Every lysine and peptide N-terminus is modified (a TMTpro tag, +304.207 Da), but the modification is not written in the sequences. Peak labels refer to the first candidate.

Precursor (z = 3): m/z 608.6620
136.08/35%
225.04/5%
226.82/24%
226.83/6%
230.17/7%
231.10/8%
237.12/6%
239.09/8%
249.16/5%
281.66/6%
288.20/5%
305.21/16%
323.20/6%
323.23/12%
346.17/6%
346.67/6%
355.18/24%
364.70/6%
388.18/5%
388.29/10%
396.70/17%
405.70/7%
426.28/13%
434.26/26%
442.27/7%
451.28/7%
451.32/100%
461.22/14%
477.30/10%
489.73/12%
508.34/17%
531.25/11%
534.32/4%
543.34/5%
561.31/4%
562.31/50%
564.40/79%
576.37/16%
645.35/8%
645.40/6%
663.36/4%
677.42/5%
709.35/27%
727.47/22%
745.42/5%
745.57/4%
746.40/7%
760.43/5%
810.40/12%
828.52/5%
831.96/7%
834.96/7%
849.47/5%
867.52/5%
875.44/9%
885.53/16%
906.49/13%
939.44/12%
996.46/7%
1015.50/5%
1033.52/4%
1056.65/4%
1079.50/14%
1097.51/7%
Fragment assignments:
451.32	y1 +K
564.40	y2 +L
727.47	y3 +Y
828.52	y4 +T
885.53	y5 +G
434.26	b1 +E
562.31	b2 +Q
709.35	b3 +M[Oxidation]
810.40	b4 +T
939.44	b5 +E
996.46	b6 +G
1097.51	b7 +T
867.52	y5-H2O
645.35	b3-CH4SO
746.40	b4-CH4SO
875.44	b5-CH4SO
1033.52	b7-CH4SO
1079.50	b7-H2O
534.32	a2
231.10	TE internal
136.08	imm. Y
305.21	intact tag
Rank 1: EQM[Oxidation]TEGTYLK (0.99)
Mods: oxidation on M3 | Calculated monoisotopic mass: 1822.9632 Da | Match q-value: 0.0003 | Protein: Chemotaxis protein (Bd0663, Q6MQ24) | Protein positions: 151-160 | Observed mass: 1822.964 Da

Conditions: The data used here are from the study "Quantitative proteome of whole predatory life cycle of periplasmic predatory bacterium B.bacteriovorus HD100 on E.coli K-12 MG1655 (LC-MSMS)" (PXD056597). Sample organism: Bdellovibrio bacteriovorus HD100. Recorded for this sample: strain: HD100 and K-12 MG1655; material: cell pellet; genotype: wild type; medium: Ca/HEPES buffer. The protease used was trypsin. Acquired on Orbitrap Fusion Lumos.